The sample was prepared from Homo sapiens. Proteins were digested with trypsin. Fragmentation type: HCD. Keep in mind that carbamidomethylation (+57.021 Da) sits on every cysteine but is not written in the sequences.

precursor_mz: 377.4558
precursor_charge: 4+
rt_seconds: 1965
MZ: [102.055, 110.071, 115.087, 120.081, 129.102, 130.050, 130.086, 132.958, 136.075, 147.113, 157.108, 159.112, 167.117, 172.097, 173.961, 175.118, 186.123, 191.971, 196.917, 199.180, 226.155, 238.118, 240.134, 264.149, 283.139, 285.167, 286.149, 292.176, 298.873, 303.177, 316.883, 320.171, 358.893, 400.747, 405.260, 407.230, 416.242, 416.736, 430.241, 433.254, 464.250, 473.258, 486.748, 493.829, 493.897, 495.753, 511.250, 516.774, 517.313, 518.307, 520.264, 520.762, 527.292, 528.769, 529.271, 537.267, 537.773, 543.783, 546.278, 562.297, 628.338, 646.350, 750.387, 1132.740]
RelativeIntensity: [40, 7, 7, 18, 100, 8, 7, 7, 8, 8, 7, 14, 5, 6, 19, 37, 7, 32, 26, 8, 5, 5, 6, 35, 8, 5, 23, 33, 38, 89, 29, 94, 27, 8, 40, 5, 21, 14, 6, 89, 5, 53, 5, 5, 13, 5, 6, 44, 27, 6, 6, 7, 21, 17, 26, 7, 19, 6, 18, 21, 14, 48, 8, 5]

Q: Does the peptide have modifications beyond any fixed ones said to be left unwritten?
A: No modification to report.

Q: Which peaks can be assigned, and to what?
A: 175.118 y1, 303.177 y2, 517.313 y4, 646.350 y5, 473.258 y8++, 320.171 b2, 433.254 b3, 562.297 b4, 495.753 b8++, 546.278 b9++, 157.108 y1-H2O, 285.167 y2-H2O, 286.149 y2-NH3, 628.338 y5-H2O, 407.230 y7-H2O++, 464.250 y8-H2O++, 528.769 y9-H2O++, 529.271 y9-NH3++, 486.748 b8-H2O++, 537.267 b9-H2O++, 292.176 a2, 405.260 a3, 186.123 int. GK, 102.055 imm(E), 136.075 imm(Y)

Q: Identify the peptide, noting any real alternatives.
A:
#1 RYLENGKETLQR, confident, 99%

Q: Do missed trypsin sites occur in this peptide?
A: The number of missed sites is 2: after R1 and K7.

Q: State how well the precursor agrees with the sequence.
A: The m/z calculates to 377.4560, so the error is -0.6 ppm.

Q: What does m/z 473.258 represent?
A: The peak at m/z 473.258 is the ion y8++, which here means the last 8 residues (NGKETLQR), charge 2+.